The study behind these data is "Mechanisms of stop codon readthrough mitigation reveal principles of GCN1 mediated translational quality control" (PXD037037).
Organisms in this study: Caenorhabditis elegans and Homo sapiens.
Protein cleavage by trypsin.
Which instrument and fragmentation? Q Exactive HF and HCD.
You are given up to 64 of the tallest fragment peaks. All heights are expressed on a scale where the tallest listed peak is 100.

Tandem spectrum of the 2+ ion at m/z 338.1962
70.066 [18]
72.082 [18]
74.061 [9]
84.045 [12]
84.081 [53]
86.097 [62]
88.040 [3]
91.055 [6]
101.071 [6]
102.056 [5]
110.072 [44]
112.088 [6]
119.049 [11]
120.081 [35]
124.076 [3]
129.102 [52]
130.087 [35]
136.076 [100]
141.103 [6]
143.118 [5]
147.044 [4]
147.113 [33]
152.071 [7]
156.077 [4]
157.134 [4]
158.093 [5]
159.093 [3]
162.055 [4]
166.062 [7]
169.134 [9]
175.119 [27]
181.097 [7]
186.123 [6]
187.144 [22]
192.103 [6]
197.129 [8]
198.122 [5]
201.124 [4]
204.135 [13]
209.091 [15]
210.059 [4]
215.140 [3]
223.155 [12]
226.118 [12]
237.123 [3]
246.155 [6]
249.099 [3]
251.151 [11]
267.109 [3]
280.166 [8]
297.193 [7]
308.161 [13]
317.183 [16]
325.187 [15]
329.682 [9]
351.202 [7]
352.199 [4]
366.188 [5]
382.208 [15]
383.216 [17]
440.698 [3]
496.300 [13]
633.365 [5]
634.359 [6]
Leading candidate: APGVFGK 90%
Mods: none | Elemental formula: C32H50N8O8 | Monoisotopic mass: 674.3752 Da | Precursor mass error: +4.0 ppm | Matched intensity: 37% | Bonds covered: 4 of 6 | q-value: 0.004 | Neutral mass: 674.378 Da | Termini: one end was not made by the enzyme
Peak identities:
- imm P, 70.066
- imm V, 72.082
- imm K-NH3, 84.081
- imm F, 120.081
- y1-H2O+, 129.102
- y1-NH3+, 130.087
- a2+, 141.103
- y1+, 147.113
- y2-H2O+, 186.123
- a3+, 198.122
- y2+, 204.135
- b3+, 226.118
- a4+, 297.193
- b4+, 325.187
- p-NH3++, 329.682
- y3+, 351.202